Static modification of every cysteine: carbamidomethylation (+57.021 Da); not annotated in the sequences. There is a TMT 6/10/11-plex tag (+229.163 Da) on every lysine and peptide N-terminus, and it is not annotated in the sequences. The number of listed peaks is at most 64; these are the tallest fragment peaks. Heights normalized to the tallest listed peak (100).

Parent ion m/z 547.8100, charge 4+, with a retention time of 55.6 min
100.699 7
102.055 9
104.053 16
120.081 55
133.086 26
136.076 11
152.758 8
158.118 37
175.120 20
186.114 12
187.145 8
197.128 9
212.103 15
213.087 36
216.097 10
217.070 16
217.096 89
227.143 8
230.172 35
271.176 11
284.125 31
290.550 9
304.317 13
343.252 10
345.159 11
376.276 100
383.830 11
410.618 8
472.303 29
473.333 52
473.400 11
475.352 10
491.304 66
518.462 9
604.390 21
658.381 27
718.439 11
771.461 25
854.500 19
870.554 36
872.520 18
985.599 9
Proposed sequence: LEWLTLMPDAANLDK
Match probability: 99%
Runners-up: nothing close
Formula: C94[13C]8H164N20[15N]2O28S | Error: +4.3 ppm | Share of listed intensity explained: 44% | Measured neutral mass: 2187.211 Da | Order not shown by the fragments: M7-A11
Fragment ions: {"102.055": "immonium E", "104.053": "immonium M", "230.172": "whole tag", "284.125": "internal PDA", "343.252": "b1", "376.276": "y1", "472.303": "b2", "491.304": "y2", "604.390": "y3", "658.381": "b3", "718.439": "y4", "771.461": "b4", "854.500": "b5-H2O", "872.520": "b5", "985.599": "b6"}

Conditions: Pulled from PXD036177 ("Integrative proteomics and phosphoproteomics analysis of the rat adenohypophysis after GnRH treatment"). Source species: Rattus norvegicus. The study asks how gonadotropin-releasing hormone (GnRH) stimulation changes protein abundance and protein phosphorylation in the rat adenohypophysis, in relation to FSH synthesis and secretion. Male rats received a GnRH analog (gonadorelin) or served as negative controls, three pooled replicates per group. Samples were TMT-labelled, combined, fractionated by high-pH HPLC and analysed for the proteome and an IMAC-enriched phosphoproteome. Sample details: material: adenohypophysis; multiplexed conditions: negative control and GnRH (gonadorelin) treated. Digested with trypsin. Recorded with HCD fragmentation (instrument: Q Exactive HF).